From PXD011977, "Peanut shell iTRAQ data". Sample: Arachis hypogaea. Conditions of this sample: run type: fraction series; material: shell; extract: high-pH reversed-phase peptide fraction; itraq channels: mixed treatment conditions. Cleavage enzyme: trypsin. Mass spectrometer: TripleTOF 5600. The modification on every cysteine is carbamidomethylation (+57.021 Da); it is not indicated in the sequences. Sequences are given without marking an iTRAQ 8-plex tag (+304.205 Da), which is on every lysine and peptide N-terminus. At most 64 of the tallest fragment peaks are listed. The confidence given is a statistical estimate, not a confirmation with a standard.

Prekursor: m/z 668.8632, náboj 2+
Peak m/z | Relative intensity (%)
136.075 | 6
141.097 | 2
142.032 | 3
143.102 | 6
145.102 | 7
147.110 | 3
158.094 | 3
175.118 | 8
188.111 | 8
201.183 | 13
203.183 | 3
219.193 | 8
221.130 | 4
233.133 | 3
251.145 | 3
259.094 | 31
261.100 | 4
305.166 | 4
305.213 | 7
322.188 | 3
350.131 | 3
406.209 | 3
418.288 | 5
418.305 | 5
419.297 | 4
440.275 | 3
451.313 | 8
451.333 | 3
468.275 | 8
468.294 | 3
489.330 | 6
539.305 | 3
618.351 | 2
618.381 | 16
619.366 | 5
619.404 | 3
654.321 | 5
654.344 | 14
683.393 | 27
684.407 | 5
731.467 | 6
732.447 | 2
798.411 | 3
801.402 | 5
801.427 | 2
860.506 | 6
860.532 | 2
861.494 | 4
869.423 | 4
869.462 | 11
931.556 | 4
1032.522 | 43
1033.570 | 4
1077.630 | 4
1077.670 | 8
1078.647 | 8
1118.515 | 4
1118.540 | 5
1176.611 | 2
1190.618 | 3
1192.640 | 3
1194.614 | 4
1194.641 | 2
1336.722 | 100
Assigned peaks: 175.118 -> y1+ +R, 322.188 -> y2+ +F, 683.393 -> y5+ +FLT, 798.411 -> y6+ +D, 869.462 -> y7+ +A, 468.275 -> b1+ +Y, 539.305 -> b2+ +A, 654.344 -> b3+ +D, 801.402 -> b4+ +F, 158.094 -> y1-NH3+, 305.166 -> y2-NH3+, 406.209 -> y3-NH3+, 440.275 -> a1+, 1336.722 -> precursor+, 136.075 -> immonium Y, 305.213 -> tag ion
Candidate: YADFLTFR (confident)
Modified residues: only the fixed ones
Precursor error: -0.9 ppm
Cleavages seen: 6 of 7
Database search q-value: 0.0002
Precursor neutral mass: 1335.712 Da